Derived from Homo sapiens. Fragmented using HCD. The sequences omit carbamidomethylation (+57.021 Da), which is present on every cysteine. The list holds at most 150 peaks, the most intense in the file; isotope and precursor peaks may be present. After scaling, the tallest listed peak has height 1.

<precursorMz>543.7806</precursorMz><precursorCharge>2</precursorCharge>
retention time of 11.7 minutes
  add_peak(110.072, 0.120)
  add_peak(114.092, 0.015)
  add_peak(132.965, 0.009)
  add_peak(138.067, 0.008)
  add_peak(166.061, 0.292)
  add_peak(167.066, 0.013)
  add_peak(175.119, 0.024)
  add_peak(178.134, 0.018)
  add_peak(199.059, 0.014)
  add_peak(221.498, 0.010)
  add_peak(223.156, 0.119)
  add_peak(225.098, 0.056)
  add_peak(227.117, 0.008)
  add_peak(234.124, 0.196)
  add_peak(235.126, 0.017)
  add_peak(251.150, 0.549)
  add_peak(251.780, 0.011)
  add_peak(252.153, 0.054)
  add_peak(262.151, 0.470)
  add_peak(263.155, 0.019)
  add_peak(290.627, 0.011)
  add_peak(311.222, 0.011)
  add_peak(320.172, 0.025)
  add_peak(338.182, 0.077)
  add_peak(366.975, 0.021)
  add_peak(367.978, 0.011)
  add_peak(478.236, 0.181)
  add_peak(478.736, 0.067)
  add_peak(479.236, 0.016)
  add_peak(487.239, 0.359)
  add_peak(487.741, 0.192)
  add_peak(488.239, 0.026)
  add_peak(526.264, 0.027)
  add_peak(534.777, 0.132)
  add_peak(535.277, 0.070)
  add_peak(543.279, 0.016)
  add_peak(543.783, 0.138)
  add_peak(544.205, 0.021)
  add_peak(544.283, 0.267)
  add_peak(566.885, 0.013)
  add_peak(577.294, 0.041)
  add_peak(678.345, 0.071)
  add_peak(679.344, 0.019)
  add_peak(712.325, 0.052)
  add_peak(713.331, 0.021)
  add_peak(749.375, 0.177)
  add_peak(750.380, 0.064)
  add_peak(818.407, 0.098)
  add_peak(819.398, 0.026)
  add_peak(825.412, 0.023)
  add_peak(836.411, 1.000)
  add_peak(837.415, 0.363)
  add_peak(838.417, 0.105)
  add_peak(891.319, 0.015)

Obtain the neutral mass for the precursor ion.
Multiplying (m/z − 1.00728) by 2 gives a neutral mass of 1085.547 Da.

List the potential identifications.
IHSATSLDSR
Chance of being right: 0.99
Alternatives: none in contention

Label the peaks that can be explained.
[(175.119, "y1"), (262.151, "y2"), (577.294, "y5"), (678.345, "y6"), (749.375, "y7"), (836.411, "y8"), (487.239, "y9^2+"), (251.150, "b2"), (338.182, "b3"), (825.412, "b8"), (818.407, "y8-H2O"), (478.236, "y9-H2O^2+"), (320.172, "b3-H2O"), (223.156, "a2"), (534.777, "p-H2O^2+"), (543.783, "p^2+"), (225.098, "internal-HS"), (110.072, "Imm-H"), (252.153, "b2 M+1"), (263.155, "y2 M+1"), (478.736, "y9-H2O^2+ M+1"), (479.236, "y9-H2O^2+ M+2"), (487.741, "y9^2+ M+1"), (488.239, "y9^2+ M+2"), (535.277, "p-H2O^2+ M+1"), (679.344, "y6 M+1"), (750.380, "y7 M+1"), (837.415, "y8 M+1"), (838.417, "y8 M+2")]